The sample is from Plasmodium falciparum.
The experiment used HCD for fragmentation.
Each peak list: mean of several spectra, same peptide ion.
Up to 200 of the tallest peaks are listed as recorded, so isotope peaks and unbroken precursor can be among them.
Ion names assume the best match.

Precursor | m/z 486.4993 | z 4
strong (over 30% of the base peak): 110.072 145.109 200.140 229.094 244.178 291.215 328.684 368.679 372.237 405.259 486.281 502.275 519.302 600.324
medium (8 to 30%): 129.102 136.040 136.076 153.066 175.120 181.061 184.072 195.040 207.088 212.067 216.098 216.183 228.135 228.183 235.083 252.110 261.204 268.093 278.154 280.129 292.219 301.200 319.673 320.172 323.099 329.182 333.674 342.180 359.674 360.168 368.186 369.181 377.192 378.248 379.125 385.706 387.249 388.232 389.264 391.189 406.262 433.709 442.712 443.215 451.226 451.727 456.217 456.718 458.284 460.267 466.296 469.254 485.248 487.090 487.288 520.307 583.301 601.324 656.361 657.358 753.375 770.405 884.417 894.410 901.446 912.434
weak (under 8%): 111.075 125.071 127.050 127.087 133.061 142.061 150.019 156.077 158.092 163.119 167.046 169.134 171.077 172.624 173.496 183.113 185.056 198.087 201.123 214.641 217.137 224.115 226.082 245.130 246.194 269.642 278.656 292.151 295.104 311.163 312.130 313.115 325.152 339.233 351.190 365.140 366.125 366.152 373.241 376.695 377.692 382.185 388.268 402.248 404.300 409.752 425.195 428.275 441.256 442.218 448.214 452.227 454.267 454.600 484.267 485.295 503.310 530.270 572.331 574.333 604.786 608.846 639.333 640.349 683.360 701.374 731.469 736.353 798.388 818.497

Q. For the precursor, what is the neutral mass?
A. 1941.968 Da, i.e. (m/z − 1.00728) × 4.

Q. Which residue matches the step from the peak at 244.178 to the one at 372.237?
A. Taking the difference yields 128.059, in agreement with glutamine (Q), residue mass 128.059.

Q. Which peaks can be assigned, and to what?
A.
y1	291.215
immonium H	110.072
whole tag	145.109
y3	519.302
y2	405.259
y4++	328.684
b1	244.178
b2	372.237
b4	600.324
internal NI-CO	200.140
internal NN	229.094
y3-NH3	502.275
y5-NH3++	377.192
y4	656.361
a1	216.183
internal NH	252.110
y2-NH3	388.232
y6-NH3++	442.712
y5++	385.706
y5	770.405
y3 isotope	520.307
y4-NH3++	320.172
b4-NH3	583.301
y6	901.446
internal NNI	342.180
y6++	451.226
internal NI	228.135
internal NT	216.098
y4++ isotope	329.182
b4 isotope	601.324
y5-NH3	753.375
y6++ isotope	451.727
y6-NH3++ isotope	443.215
y2 isotope	406.262
a3	458.284
y1 isotope	292.219
b3-NH3	469.254
b7-NH3	912.434
y6-NH3	884.417
y2-H2O	387.249
y4 isotope	657.358
y5-NH3++ isotope	377.692
b5-H2O	683.360
b5	701.374
internal NT-H2O	198.087
internal NHN	366.152
y4-NH3	639.333
internal IM	245.130
y6++ 2nd isotope	452.227
b6-NH3	798.388
internal NH-CO	224.115
internal IM-CO	217.137
a4	572.331
immonium H isotope	111.075
b2 isotope	373.241

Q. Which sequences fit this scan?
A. [iTRAQ4plex]-VQNNTNNIMNHNNK[iTRAQ4plex] (prob. 99%)

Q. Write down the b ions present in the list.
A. b1, b2, b4 and b5.

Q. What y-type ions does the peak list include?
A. y1, y2, y3, y4, y5 and y6.

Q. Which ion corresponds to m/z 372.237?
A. The ion observed at m/z 372.237 is b2. It represents the first 2 residues (VQ), charge 1+.